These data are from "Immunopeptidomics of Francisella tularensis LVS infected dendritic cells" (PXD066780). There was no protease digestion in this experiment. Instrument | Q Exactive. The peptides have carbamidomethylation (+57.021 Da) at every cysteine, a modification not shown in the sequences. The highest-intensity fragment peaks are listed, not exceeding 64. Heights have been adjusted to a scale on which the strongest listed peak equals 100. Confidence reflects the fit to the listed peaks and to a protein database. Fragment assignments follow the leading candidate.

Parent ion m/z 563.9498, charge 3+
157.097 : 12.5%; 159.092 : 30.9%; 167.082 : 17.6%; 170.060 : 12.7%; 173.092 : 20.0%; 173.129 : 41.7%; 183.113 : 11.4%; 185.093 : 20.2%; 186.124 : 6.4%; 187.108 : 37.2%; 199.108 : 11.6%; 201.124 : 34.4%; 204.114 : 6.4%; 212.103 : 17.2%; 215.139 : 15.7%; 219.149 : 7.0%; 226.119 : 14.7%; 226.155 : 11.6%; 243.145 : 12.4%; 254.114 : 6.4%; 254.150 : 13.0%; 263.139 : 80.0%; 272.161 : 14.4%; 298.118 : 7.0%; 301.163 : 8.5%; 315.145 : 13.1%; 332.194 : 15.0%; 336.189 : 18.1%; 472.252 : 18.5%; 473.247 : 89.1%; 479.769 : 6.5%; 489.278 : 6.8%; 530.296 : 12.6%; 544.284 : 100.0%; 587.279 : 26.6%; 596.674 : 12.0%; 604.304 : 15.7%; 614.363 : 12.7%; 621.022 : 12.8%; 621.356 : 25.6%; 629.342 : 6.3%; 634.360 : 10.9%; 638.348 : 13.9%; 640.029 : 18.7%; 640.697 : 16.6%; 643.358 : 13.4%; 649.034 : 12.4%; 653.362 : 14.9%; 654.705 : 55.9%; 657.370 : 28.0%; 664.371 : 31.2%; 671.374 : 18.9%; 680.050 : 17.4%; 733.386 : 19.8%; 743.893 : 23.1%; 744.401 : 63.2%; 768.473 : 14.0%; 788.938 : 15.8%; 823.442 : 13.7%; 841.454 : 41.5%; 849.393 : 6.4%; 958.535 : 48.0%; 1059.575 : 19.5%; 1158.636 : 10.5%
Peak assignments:
y2	173.092
y5	473.247
y6	544.284
y7	657.370
y8	744.401
y9	841.454
b2	315.145
b8	849.393
y9-H2O	823.442
b2-NH3	298.118
internal SIA-H2O	254.150
internal SIA	272.161
internal GSR	301.163
immonium W	159.092
Candidate sequences:
#1 WQGGVYASPSIAGSRPG [90%]
PTMs: none
Elemental formula: C75H112N22O23
Precursor error: +0.3 ppm
Share of listed intensity explained: 32%
Backbone bonds with an ion: 7 of 16
Measured neutral mass: 1688.828 Da
Residues the ladder does not order: W1-Q2, G3-S8, G13-R15, P16-G17